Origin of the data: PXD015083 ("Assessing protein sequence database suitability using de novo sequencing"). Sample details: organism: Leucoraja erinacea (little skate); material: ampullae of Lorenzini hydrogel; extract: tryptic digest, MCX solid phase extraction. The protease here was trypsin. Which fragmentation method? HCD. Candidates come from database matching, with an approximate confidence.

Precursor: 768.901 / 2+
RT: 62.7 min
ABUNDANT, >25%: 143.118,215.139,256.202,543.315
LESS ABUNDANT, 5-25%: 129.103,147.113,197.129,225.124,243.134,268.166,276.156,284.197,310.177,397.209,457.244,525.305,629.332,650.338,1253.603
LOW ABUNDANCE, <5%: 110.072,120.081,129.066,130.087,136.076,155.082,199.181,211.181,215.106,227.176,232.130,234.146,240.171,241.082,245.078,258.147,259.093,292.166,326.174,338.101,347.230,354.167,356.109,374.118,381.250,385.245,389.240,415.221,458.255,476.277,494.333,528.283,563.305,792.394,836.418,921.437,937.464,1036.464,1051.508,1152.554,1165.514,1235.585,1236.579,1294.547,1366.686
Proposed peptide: (cam)-IITTNTWSSELSK
How sure: tentative
Other possibilities: (cam)-ILTTNTWSSELSK - tentative
Leucine and isoleucine cannot be told apart here.
Neutral mass: 1535.787 Da
Ion assignments (top candidate):
ion	m/z
y1	147.11
y2	234.15
y3	347.23
y4	476.28
y5	563.31
y6	650.34
y7	836.42
y8	937.46
y9	1051.51
y10	1152.55
y11	1253.60
y12	1366.69
b2	284.20
b3	385.25
y1-H2O	129.10
y1-NH3	130.09
y11-H2O	1235.59
y11-NH3	1236.58
a1	143.12
a2	256.20